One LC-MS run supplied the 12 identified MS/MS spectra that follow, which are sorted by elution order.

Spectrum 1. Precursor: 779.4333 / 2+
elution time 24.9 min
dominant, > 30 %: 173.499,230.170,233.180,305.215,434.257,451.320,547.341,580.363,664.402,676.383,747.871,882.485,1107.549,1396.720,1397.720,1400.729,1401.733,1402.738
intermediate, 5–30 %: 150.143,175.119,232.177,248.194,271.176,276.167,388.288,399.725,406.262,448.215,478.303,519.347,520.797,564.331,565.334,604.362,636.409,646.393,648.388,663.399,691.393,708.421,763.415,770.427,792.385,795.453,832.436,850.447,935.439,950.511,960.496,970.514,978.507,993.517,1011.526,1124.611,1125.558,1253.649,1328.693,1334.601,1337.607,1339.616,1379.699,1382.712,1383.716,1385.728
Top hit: [+304.2071]-ELESSQEK[+304.2071]
Confidence: 99%
Other possibilities: none in contention
Modifications: a TMTpro tag on the N-terminus and a TMTpro tag on K8 | Formula: C54[13C]14H114N12[15N]4O24
Assigned peaks:
305.215,tag ion
406.262,a1
434.257,b1
451.320,y1
519.347,a2
547.341,b2
580.363,y2
648.388,a3
676.383,b3
691.393,y3-17
708.421,y3
763.415,b4
770.427,prec-18^2+
795.453,y4
832.436,b5-18
850.447,b5
882.485,y5
950.511,a6
960.496,b6-18
978.507,b6
993.517,y6-18
1011.526,y6
1107.549,b7
1124.611,y7

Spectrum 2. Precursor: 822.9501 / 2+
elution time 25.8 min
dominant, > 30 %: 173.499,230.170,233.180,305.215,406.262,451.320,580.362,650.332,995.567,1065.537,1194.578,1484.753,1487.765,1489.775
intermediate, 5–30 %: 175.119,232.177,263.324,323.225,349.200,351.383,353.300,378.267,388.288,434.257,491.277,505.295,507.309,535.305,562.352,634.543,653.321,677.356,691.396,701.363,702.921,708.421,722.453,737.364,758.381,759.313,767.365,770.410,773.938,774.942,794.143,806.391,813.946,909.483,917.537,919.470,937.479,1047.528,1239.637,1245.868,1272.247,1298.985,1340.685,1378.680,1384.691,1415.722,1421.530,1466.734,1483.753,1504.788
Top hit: [+304.2071]-TEDSSLQEK[+304.2071]
Confidence: 99%
Other possibilities: none in contention
Modifications: a TMTpro tag on the N-terminus and a TMTpro tag on K9 | Formula: C57[13C]14H119N13[15N]4O26
Assigned peaks:
305.215,tag ion
378.267,a1
406.262,b1
451.320,y1
507.309,a2
535.305,b2
562.352,y2-18
580.362,y2
650.332,b3
691.396,y3-17
708.421,y3
737.364,b4
806.391,b5-18
813.946,prec-18^2+
909.483,a6
919.470,b6-18
937.479,b6
995.567,y6
1047.528,b7-18
1065.537,b7
1194.578,b8
1239.637,y8

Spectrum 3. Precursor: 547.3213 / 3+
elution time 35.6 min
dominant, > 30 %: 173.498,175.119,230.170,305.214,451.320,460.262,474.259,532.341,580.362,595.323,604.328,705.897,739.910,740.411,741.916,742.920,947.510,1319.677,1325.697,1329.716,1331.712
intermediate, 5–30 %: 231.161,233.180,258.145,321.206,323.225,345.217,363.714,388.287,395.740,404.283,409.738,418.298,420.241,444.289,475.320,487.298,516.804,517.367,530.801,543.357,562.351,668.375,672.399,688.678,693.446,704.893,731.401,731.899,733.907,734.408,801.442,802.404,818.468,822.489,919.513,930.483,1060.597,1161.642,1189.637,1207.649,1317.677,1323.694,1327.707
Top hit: [+304.2071]-RVEEELEK[+304.2071]
Confidence: 99%
Other possibilities: none in contention
Modifications: a TMTpro tag on the N-terminus and a TMTpro tag on K8 | Formula: C59[13C]14H124N14[15N]4O23 | Organism: Rattus norvegicus
Assigned peaks:
231.161,b1^2+
305.214,tag ion
345.217,b3^2+
409.738,b4^2+
451.320,y1
474.259,b5^2+
530.801,b6^2+
543.357,b2-17
562.351,y2-18
580.362,y2
595.323,b7^2+
672.399,b3-17
693.446,y3
801.442,b4-17
818.468,b4
822.489,y4
919.513,a5
930.483,b5-17
947.510,b5
1060.597,b6
1161.642,y7-18
1189.637,b7

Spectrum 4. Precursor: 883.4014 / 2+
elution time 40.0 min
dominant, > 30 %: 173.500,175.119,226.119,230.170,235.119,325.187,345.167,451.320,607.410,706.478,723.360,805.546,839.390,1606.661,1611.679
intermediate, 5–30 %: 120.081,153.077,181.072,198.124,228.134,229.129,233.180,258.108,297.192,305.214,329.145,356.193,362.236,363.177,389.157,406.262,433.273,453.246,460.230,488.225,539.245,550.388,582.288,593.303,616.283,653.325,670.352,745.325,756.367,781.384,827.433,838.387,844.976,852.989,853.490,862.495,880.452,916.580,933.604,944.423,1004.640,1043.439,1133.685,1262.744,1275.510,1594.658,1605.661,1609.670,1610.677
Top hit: [+304.2071]-GAC[+57.0215]YGDDAC[+57.0215]FVAR
Confidence: 90%
Other possibilities: none in contention
Modifications: a TMTpro tag on the N-terminus, carbamidomethylation on C3 and carbamidomethylation on C9 | Formula: C68[13C]7H113N19[15N]2O24S2 | Organism: Rattus norvegicus
Assigned peaks:
120.081,imm. F
175.119,y1
229.129,y2-17
305.214,tag ion
362.236,b1
433.273,b2
593.303,b3
723.360,y6
756.367,b4
838.387,y7
1043.439,b7

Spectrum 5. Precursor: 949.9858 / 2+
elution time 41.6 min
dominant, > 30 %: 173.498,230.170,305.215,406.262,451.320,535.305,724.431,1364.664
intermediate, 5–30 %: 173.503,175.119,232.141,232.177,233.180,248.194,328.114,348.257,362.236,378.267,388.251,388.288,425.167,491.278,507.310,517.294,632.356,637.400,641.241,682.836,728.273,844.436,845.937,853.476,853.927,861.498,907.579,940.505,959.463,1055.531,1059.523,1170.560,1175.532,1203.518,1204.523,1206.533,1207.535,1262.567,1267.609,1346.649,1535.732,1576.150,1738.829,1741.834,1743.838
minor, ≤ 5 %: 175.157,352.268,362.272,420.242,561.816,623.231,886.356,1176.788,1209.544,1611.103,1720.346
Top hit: [+304.2071]-TEPPDDSESWK[+304.2071]
Confidence: 99%
Other possibilities: none in contention
Modifications: a TMTpro tag on the N-terminus and a TMTpro tag on K11 | Formula: C71[13C]14H129N15[15N]4O29
Assigned peaks:
305.215,tag ion
328.114,internal-PDD
378.267,a1
406.262,b1
425.167,internal-PPDD
451.320,y1
507.310,a2
517.294,b2-18
535.305,b2
632.356,b3
637.400,y2
641.241,internal-PPDDSE
682.836,y9^2+
724.431,y3
844.436,b5
853.476,y4
940.505,y5
959.463,b6
1055.531,y6
1170.560,y7
1175.532,b8
1262.567,b9
1267.609,y8
1346.649,y9-18
1364.664,y9

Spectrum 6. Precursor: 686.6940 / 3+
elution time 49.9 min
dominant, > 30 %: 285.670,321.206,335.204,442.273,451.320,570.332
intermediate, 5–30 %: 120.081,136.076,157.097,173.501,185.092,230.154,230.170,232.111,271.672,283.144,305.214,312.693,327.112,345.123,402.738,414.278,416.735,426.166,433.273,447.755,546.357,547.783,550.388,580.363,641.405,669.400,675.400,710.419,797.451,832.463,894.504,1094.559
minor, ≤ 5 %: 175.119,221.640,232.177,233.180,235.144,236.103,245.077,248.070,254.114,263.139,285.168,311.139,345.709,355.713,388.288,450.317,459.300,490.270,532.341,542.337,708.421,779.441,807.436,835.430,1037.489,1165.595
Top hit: [+304.2071]-GALEC[+57.0215]SDEALQEK[+304.2071]
Confidence: 99%
Other possibilities: none in contention
Modifications: a TMTpro tag on the N-terminus, carbamidomethylation on C5 and a TMTpro tag on K13 | Formula: C74[13C]14H146N18[15N]4O31S | Organism: Rattus norvegicus
Assigned peaks:
305.214,tag ion
345.709,y3-18^2+
433.273,b2
451.320,y1
546.357,b3
580.363,y2
675.400,b4
708.421,y3
807.436,a5
835.430,b5
1037.489,b7

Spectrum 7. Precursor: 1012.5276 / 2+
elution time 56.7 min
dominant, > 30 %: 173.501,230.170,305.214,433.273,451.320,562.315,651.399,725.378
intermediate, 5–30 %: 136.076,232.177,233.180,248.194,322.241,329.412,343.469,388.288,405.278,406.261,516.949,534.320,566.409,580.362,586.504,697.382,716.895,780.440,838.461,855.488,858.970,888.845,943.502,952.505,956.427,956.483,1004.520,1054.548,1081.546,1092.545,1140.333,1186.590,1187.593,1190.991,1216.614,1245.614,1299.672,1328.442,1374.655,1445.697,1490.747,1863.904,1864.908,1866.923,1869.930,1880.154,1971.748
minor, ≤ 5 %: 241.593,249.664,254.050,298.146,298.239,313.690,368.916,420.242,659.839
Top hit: [+304.2071]-QEYLNEYEAEK[+304.2071]
Confidence: 99%
Other possibilities: none in contention
Modifications: a TMTpro tag on the N-terminus and a TMTpro tag on K11 | Formula: C78[13C]14H140N16[15N]4O30
Assigned peaks:
136.076,imm. Y
305.214,tag ion
405.278,a1
433.273,b1
451.320,y1
534.320,a2
562.315,b2
580.362,y2
651.399,y3
697.382,a3
725.378,b3
780.440,y4
838.461,b4
943.502,y5
952.505,b5
1081.546,b6
1186.590,y7
1299.672,y8

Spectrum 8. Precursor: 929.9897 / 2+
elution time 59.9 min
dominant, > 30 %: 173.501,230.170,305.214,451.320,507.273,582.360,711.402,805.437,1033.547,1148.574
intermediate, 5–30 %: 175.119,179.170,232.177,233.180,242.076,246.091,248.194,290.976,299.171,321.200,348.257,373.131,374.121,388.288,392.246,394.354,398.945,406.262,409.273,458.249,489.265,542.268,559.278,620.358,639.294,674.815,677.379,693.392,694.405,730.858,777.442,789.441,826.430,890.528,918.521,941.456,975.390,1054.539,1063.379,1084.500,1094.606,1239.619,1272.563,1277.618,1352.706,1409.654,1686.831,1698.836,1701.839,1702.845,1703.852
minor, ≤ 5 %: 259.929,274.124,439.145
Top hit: [+304.2071]-SDLGQLDDEMK[+304.2071]
Confidence: 99%
Other possibilities: none in contention
Modifications: a TMTpro tag on the N-terminus and a TMTpro tag on K11 | Formula: C66[13C]14H133N15[15N]4O28S | Organism: Rattus norvegicus
Assigned peaks:
299.171,internal-LGQ
305.214,tag ion
392.246,b1
451.320,y1
489.265,b2-18
507.273,b2
582.360,y2
620.358,b3
677.379,b4
693.392,y3-18
711.402,y3
777.442,a5
805.437,b5
826.430,y4
890.528,a6
918.521,b6
941.456,y5
1033.547,b7
1054.539,y6
1148.574,b8
1239.619,y8
1277.618,b9
1352.706,y9

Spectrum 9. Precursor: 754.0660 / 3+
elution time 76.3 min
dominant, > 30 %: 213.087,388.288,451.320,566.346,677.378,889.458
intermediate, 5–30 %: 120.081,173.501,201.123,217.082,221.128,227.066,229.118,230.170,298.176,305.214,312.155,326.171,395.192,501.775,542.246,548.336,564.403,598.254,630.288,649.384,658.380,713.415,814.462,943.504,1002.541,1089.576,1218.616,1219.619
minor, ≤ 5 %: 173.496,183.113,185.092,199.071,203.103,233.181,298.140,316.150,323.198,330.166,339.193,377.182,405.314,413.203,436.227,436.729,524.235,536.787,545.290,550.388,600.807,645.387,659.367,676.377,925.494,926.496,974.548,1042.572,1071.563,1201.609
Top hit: [+42.0106]-SDK[+304.2071]PDLSEVETFDK[+304.2071]
Confidence: 99%
Other possibilities: none in contention
Modifications: acetylation on the N-terminus, a TMTpro tag on K3 and a TMTpro tag on K14 | Formula: C87[13C]14H160N18[15N]4O35 | Organism: Rattus norvegicus
Assigned peaks:
120.081,imm. F
183.113,internal-LS-18
185.092,internal-PD-28
201.123,internal-LS
213.087,internal-PD
217.082,a2
227.066,b2-18
229.118,internal-DL
298.140,internal-DLS-18
305.214,tag ion
312.155,internal-LSE-18
316.150,internal-DLS
326.171,internal-PDL
330.166,internal-LSE
339.193,b3^2+
413.203,internal-PDLS
436.227,b5-18^2+
436.729,b5-18^2+ isotope
451.320,y1
501.775,b6^2+
542.246,internal-PDLSE
545.290,b7^2+
548.336,y2-18
566.346,y2
600.807,b8-18^2+
645.387,internal-DK[+304.2071]P
649.384,a3
659.367,b3-18
677.378,b3
713.415,y3
814.462,y4
889.458,b5
925.494,y5-18
943.504,y5
974.548,a6
1002.541,b6
1042.572,y6
1071.563,b7-18
1089.576,b7
1218.616,b8
1219.619,b8 isotope

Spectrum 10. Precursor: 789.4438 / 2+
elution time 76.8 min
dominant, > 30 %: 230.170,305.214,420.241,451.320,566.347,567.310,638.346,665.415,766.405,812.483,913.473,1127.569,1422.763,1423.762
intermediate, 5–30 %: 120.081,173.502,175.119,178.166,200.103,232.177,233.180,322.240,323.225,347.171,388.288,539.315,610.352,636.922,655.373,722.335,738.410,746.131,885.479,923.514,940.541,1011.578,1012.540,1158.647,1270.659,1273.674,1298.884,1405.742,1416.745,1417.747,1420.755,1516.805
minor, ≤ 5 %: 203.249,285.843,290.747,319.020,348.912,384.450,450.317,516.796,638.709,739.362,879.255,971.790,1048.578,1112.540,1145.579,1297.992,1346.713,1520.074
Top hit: [+304.2071]-DFAFVAGDK[+304.2071]
Confidence: 90%
Other possibilities: none in contention
Modifications: a TMTpro tag on the N-terminus and a TMTpro tag on K9 | Formula: C61[13C]14H114N12[15N]4O20 | Organism: Rattus norvegicus
Assigned peaks:
120.081,imm. F
305.214,tag ion
420.241,b1
451.320,y1
539.315,a2
566.347,y2
567.310,b2
610.352,a3
638.346,b3
923.514,y6-17
940.541,y6
1011.578,y7
1012.540,b7
1127.569,b8
1158.647,y8

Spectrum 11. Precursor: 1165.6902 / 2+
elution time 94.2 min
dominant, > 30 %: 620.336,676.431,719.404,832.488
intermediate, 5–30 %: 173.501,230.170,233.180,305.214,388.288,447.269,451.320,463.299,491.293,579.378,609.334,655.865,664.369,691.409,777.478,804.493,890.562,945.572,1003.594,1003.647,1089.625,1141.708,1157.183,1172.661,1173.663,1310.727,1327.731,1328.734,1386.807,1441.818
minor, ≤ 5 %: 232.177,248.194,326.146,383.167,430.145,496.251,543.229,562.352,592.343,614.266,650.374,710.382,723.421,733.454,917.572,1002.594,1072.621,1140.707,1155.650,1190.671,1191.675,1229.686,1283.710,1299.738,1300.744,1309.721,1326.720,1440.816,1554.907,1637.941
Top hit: [+304.2071]-WEVLIGSTHILTPQK[+304.2071]
Confidence: 99%
Other possibilities: none in contention
Modifications: a TMTpro tag on the N-terminus and a TMTpro tag on K15 | Formula: C96[13C]14H178N22[15N]4O28 | Organism: Rattus norvegicus
Assigned peaks:
305.214,tag ion
326.146,internal-STH
383.167,internal-GSTH
451.320,y1
463.299,a1
491.293,b1
562.352,y2-17
579.378,y2
592.343,a2
620.336,b2
664.369,b9^2+
676.431,y3
691.409,a3
719.404,b3
777.478,y4
804.493,a4
832.488,b4
890.562,y5
917.572,a5
945.572,b5
1002.594,b6
1003.594,b6 isotope
1003.647,y6
1089.625,b7
1140.707,y7
1141.708,y7 isotope
1157.183,prec-17^2+
1172.661,b8-18
1173.663,b8-18 isotope
1190.671,b8
1191.675,b8 isotope
1299.738,a9
1309.721,b9-18
1310.727,b9-18 isotope
1327.731,b9
1440.816,b10
1441.818,b10 isotope

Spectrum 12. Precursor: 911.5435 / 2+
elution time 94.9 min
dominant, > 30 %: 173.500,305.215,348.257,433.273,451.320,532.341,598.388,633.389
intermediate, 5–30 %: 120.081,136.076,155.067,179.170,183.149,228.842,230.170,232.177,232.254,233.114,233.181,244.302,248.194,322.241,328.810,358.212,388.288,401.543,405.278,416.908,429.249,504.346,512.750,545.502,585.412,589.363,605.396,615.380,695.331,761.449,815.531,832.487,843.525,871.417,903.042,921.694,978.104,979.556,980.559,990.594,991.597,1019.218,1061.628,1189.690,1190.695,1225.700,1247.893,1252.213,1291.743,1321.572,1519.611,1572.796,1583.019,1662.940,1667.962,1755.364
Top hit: [+304.2071]-QVTPLFAYFK[+304.2071]
Confidence: 99%
Other possibilities: none in contention
Modifications: a TMTpro tag on the N-terminus and a TMTpro tag on K10 | Formula: C77[13C]14H138N14[15N]4O20 | Organism: Rattus norvegicus
Assigned peaks:
120.081,imm. F
136.076,imm. Y
305.215,tag ion
358.212,internal-PLF
405.278,a1
429.249,internal-PLFA
433.273,b1
451.320,y1
504.346,a2
532.341,b2
598.388,y2
605.396,a3
615.380,b3-18
633.389,b3
761.449,y3
815.531,a5
832.487,y4
843.525,b5
979.556,y5
980.559,y5 isotope
990.594,b6
991.597,b6 isotope
1061.628,b7
1189.690,y7

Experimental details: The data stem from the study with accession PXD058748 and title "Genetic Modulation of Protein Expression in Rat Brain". Material from Rattus norvegicus was analysed. The sample: material: whole brain. Cleaved with trypsin. The peptide ions were fragmented by HCD; the mass spectrometer was Orbitrap Fusion.